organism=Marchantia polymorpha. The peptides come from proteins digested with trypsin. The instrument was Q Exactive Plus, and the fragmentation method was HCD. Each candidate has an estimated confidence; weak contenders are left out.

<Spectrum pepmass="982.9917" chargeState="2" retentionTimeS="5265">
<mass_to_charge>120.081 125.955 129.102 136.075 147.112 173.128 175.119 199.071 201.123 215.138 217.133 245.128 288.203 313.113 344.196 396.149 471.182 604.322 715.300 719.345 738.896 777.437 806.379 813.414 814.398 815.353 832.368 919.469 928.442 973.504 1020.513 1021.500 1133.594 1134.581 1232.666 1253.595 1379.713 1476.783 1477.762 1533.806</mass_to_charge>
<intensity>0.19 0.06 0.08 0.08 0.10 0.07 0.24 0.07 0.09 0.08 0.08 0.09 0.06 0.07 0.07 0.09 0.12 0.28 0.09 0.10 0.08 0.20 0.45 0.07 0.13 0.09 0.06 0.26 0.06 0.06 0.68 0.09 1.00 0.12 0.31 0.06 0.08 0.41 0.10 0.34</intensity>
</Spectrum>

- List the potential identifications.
  1. ESNTGPFVLTLSDGC[+57.0215]VLR | 99%

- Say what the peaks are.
  1133.594 y10
1020.513 y9
806.379 y7
1476.783 y13
1533.806 y14
1232.666 y11
604.322 y5
919.469 y8
175.119 y1
120.081 Imm-F
471.182 b5-H2O
719.345 y6
245.128 int. PF
815.353 b8-NH3
201.123 int. LS
715.300 b7-H2O
217.133 int. PF-CO
215.138 int. LT
738.896 y13++
313.113 b3-H2O
344.196 int. PFV
173.128 int. LS-CO
199.071 b2-H2O
928.442 b9-NH3
288.203 y2